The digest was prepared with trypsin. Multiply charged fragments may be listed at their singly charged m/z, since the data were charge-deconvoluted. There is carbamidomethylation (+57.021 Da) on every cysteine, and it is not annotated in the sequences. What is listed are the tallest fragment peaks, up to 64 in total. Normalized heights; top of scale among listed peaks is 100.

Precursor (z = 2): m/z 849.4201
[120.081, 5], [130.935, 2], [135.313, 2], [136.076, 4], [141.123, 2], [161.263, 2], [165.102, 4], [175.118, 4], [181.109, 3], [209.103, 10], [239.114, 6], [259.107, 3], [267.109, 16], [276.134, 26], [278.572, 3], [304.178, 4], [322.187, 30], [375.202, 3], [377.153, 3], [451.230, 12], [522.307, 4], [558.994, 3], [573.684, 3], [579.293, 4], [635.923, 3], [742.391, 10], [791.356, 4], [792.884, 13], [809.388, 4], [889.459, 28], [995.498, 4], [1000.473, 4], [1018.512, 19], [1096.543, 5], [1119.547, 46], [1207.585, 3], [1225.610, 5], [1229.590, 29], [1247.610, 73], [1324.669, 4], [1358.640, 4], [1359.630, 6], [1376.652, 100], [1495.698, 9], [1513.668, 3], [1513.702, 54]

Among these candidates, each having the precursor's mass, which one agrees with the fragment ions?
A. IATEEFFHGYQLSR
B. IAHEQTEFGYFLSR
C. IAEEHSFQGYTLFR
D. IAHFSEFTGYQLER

Choice B, IAHEQTEFGYFLSR.

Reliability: near certain, 99%
Assigned peaks: y(1) +R = 175.12, y(4) +FLS = 522.31, y(6) +GY = 742.39, y(7) +F = 889.46, y(8) +E = 1018.51, y(9) +T = 1119.55, y(10) +Q = 1247.61, y(11) +E = 1376.65, y(12) +H = 1513.70, y(13)^2 +A = 792.88, b(3) +IAH = 322.19, b(4) +E = 451.23, b(5) +Q = 579.29, b(7) +TE = 809.39, y(8)-H2O = 1000.47, y(10)-H2O = 1229.59, y(11)-H2O = 1358.64, y(11)-NH3 = 1359.63, y(12)-H2O = 1495.70, b(3)-H2O = 304.18, b(7)-H2O = 791.36, AH-CO internal = 181.11, AH internal = 209.10, HE-CO internal = 239.11, HE internal = 267.11, imm(F) = 120.08, imm(Y) = 136.08